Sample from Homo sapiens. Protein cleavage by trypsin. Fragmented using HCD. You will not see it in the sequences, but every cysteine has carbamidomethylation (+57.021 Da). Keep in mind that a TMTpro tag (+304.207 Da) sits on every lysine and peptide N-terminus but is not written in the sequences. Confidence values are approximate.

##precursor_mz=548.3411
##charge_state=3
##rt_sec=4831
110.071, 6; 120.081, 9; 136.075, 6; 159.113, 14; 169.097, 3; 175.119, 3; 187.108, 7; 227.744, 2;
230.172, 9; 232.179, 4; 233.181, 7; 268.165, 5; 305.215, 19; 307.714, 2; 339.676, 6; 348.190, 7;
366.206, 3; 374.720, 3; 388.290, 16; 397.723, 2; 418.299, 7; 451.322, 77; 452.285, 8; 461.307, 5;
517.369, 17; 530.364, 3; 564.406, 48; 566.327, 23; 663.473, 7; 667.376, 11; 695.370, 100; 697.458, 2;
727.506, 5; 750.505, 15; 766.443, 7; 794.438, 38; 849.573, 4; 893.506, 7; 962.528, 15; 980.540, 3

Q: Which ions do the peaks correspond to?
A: y1 +K at 451.322; y2 +L at 564.406; y3 +V at 663.473; y4 +S at 750.505; y5 +V at 849.573; b1 +F at 452.285; b2 +N at 566.327; b3 +E at 695.370; b4 +V at 794.438; b5 +V at 893.506; b6 +S at 980.540; b6-H2O at 962.528; a3 at 667.376; a4 at 766.443; int VS-CO at 159.113; int VS-H2O at 169.097; int VS at 187.108; immonium F at 120.081; tag ion at 305.215

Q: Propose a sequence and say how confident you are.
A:
#1 FNEVVSVLK	secure, 99%

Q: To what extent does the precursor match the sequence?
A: The expected m/z is 548.3390, making the error +3.9 ppm.

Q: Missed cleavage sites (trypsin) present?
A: No missed cleavages.